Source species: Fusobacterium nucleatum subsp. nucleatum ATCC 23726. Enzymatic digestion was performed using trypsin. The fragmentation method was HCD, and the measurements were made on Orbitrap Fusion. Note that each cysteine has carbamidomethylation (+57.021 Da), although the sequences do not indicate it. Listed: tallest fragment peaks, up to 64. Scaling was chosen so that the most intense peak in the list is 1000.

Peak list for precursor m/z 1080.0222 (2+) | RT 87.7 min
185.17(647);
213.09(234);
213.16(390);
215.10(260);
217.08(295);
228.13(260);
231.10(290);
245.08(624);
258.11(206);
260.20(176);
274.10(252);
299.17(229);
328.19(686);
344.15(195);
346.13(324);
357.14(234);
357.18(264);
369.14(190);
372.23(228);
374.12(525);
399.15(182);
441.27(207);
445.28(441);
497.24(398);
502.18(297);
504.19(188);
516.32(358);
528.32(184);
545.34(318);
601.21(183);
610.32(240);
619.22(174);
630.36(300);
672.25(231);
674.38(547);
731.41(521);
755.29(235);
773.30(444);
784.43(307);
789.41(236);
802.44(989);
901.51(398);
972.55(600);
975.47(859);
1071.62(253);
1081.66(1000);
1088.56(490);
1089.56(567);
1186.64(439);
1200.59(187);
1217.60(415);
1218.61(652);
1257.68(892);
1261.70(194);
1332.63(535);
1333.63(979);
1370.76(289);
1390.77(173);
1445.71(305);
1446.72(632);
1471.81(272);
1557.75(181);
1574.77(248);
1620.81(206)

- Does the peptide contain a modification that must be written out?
  No, none.

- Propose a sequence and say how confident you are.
  IVDEEQLDELGEDELREK (confidence 99%)

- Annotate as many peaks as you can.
  a2 at 185.17 | b2 at 213.16 | b3 at 328.19 | int. VDE at 344.15 | int. QLD at 357.18 | int. DEE at 374.12 | int. DEEQ at 502.18 | y4-NH3 at 528.32 | y4 at 545.34 | y5 at 674.38 | y6 at 789.41 | y8 at 975.47 | y9 at 1088.56 | y9+i at 1089.56 | y10 at 1217.60 | y11 at 1332.63 | y12 at 1445.71

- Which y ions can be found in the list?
  y4, y5, y6, y8, y9, y10, y11 and y12.

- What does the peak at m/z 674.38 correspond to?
  The annotation at m/z 674.38 is y5, which stands for the last 5 residues (ELREK), charge 1+.

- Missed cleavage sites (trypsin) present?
  1; cleavage was missed after R16.